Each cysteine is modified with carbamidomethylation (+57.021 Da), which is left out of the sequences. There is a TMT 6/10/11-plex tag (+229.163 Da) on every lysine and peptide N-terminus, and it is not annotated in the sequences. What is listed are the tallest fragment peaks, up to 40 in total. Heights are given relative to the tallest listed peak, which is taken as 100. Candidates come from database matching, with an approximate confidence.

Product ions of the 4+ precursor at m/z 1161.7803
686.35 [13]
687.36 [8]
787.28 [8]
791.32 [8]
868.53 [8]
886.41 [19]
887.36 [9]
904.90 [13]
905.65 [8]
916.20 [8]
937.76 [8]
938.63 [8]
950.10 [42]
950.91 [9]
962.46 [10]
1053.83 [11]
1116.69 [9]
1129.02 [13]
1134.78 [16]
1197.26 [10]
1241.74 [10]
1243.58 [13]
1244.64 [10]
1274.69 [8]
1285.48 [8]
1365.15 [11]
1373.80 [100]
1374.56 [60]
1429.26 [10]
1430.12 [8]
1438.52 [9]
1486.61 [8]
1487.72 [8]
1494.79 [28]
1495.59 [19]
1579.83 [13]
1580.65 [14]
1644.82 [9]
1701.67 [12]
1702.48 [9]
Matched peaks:
- y6+, 791.32
- y15++, 904.90
- y16++, 962.46
- y21++, 1274.69
- y23++, 1373.80
- y23+++, 916.20
- y25++, 1494.79
- y27++, 1579.83
- y29++, 1701.67
- y29+++, 1134.78
- b4+, 686.35
- b5+, 787.28
- b6+, 886.41
- b10+, 1243.58
- b12+, 1486.61
- b16++, 950.10
- b6-H2O+, 868.53
- b6+ isotope, 887.36
- b10+ isotope, 1244.64
- b12+ isotope, 1487.72
Peptide matches:
  EEVVTVGNSVNEGLNQPTDDSCFDPYTVSHYAVGDEWER	0.90
PTMs: only the fixed ones; Chemical formula: C197[13C]4H296N51[15N]O73S; Theoretical neutral mass: 4643.0874 Da; Error: +1.0 ppm; Explained intensity: 58%; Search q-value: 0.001; Protein match: Fibronectin (FN1, P02751); Residues: 2276-2314; Protein's organism: Homo sapiens

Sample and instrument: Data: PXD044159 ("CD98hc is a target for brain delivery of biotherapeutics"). The origin of the sample is Homo sapiens. Enzymatic digestion was performed using trypsin. Acquisition details: instrument Orbitrap Fusion, fragmentation CID. Fragment masses are of low resolution, good to about 0.5 m/z.